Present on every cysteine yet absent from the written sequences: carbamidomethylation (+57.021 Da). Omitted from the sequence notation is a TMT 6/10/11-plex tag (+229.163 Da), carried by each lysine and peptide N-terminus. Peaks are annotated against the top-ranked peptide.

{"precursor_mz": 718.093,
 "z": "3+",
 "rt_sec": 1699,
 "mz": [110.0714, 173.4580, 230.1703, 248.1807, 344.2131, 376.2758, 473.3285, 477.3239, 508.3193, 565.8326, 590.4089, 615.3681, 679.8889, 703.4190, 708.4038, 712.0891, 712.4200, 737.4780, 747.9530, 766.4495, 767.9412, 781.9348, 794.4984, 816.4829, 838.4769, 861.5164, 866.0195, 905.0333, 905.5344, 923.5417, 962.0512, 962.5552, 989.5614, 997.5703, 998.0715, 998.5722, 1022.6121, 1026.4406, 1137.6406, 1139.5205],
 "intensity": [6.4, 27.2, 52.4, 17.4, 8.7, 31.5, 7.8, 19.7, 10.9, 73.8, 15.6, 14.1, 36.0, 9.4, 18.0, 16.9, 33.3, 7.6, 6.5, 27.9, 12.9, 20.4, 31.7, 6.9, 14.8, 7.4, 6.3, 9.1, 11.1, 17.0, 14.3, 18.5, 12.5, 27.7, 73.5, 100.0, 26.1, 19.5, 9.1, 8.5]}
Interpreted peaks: 376.2758 -> y1, 477.3239 -> y2, 590.4089 -> y3, 737.4780 -> y4, 794.4984 -> y5, 923.5417 -> y6, 1022.6121 -> y7, 1137.6406 -> y8, 747.9530 -> y9^2+, 861.5164 -> y11^2+, 905.0333 -> y12^2+, 344.2131 -> b1, 508.3193 -> b5^2+, 565.8326 -> b6^2+, 615.3681 -> b7^2+, 679.8889 -> b8^2+, 708.4038 -> b9^2+, 781.9348 -> b10^2+, 838.4769 -> b11^2+, 905.5344 -> y6-H2O, 712.0891 -> p-H2O^3+, 712.4200 -> p-NH3^3+, 230.1703 -> whole tag
Suggested sequence: NSNLKDVEGFLTK
Conf.: near certain
Modifications: only the fixed ones | Molecular formula: C88[13C]12H165N20[15N]3O28 | Share of listed intensity explained: 55% | Backbone bonds with an ion: 11 of 12 | From protein: Dynein axonemal heavy chain 1 (DNAH1, Q9P2D7) | Precursor neutral mass: 2151.257 Da | Residues whose order the peaks leave open: N3-L4

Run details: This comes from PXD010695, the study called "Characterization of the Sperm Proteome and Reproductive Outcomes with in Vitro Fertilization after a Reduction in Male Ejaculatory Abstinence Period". The analysed material came from Homo sapiens. Sperm proteins digested with trypsin; label-free LC-MS/MS proteomics and analysis of lysine modifications (trimethyl, butyryl, propionyl, malonyl). Protease: trypsin. The spectra come from Orbitrap Fusion, and fragmentation was by HCD.